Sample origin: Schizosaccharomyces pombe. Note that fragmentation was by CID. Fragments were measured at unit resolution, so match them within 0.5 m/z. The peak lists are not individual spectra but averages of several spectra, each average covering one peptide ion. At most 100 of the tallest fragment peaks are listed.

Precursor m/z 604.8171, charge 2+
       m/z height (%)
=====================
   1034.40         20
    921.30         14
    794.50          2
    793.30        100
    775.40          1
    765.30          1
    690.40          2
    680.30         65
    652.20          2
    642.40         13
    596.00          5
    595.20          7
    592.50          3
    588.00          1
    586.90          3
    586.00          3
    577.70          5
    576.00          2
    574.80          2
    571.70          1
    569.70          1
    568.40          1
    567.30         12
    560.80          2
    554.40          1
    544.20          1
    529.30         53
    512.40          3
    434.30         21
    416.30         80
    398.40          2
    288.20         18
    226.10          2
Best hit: Q[Gln->pyro-Glu]DDPQLLQLR, near certain
PTMs: cyclisation to pyroglutamate on Q1
Intensity explained: 90%
Backbone bonds with an ion: 6 of 9
Source protein: Intermembrane lipid transfer protein vps1302 (vps1302, O42926)
Annotation: 288.20 y2 | 416.30 y3 | 434.30 y7++ | 512.40 y4-NH3 | 529.30 y4 | 567.30 b5 | 568.40 b5 isotope | 642.40 y5 | 652.20 a6 | 680.30 b6 | 793.30 b7 | 921.30 b8 | 1034.40 b9